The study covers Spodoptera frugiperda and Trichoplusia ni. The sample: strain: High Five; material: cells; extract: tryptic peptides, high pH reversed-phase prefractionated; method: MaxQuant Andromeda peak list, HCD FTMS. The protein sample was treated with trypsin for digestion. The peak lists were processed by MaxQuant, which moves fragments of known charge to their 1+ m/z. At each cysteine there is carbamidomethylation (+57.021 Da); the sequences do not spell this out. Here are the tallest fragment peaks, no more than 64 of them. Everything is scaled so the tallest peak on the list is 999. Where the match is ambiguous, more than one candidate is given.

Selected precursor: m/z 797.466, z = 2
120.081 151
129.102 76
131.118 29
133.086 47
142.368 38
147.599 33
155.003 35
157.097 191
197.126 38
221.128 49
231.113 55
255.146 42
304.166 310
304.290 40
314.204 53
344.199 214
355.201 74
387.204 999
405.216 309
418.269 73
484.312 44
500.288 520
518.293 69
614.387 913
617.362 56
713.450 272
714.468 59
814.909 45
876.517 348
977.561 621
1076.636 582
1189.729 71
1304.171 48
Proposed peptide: (carb)-LFTLVTYVPVASIK
Est. probability: 90%
Explained intensity: 85% | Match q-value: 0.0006 | Residues whose order the peaks leave open: P9-V10, A11-K14
Peaks accounted for: 120.081: immonium F; 129.102: a1; 157.097: b1; 304.166: b2; 387.204: b3-H2O; 405.216: b3; 418.269: y4; 500.288: b4-H2O; 518.293: b4; 614.387: y6; 617.362: b5; 713.450: y7; 876.517: y8; 977.561: y9; 1076.636: y10; 1189.729: y11